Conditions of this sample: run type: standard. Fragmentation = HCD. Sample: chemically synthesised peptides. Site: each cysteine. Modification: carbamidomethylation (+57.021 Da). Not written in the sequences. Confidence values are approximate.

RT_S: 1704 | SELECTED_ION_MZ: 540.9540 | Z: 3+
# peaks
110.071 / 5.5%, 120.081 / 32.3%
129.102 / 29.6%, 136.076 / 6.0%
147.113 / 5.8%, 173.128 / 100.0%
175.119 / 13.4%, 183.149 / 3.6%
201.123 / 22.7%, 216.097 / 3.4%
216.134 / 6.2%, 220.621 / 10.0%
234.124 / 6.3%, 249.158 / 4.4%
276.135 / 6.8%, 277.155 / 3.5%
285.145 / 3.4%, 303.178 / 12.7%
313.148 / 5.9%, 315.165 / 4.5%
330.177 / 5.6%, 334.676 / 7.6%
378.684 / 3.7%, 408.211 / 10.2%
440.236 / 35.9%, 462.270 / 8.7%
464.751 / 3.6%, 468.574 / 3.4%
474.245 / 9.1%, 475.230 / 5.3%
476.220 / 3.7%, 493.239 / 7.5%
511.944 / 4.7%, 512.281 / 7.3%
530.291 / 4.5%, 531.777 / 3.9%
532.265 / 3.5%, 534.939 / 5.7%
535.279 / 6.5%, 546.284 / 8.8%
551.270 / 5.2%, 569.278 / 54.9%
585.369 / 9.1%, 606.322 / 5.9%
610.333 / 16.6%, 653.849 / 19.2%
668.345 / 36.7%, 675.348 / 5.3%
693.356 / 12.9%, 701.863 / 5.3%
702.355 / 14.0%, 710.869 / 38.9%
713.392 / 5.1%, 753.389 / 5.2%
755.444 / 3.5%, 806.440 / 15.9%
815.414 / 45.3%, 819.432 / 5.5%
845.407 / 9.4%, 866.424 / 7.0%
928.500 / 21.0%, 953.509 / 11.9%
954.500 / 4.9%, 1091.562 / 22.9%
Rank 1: SLNSKYLFVEHQR
Match confidence: firm, 99%
Cleavages seen: 12 of 12; Neutral mass: 1619.840 Da; Residues whose order the peaks leave open: none
Assignments:
| m/z | ion |
|---|---|
| 175.12 | y1 |
| 303.18 | y2 |
| 440.24 | y3 |
| 220.62 | y3++ |
| 569.28 | y4 |
| 285.15 | y4++ |
| 668.35 | y5 |
| 334.68 | y5++ |
| 815.41 | y6 |
| 408.21 | y6++ |
| 928.50 | y7 |
| 464.75 | y7++ |
| 1091.56 | y8 |
| 546.28 | y8++ |
| 610.33 | y9++ |
| 653.85 | y10++ |
| 710.87 | y11++ |
| 474.25 | y11+++ |
| 511.94 | y12+++ |
| 201.12 | b2 |
| 315.17 | b3 |
| 530.29 | b5 |
| 693.36 | b6 |
| 806.44 | b7 |
| 953.51 | b8 |
| 551.27 | y4-H2O |
| 276.14 | y4-H2O++ |
| 701.86 | y11-H2O++ |
| 702.36 | y11-NH3++ |
| 512.28 | b5-H2O |
| 675.35 | b6-H2O |
| 173.13 | a2 |
| 535.28 | p-NH3+++ |
| 216.13 | SK internal |
| 249.16 | YL-CO internal |
| 277.16 | YL internal |
| 330.18 | NSK internal |
| 493.24 | NSKY internal |
| 110.07 | imm. H |
| 120.08 | imm. F |
| 136.08 | imm. Y |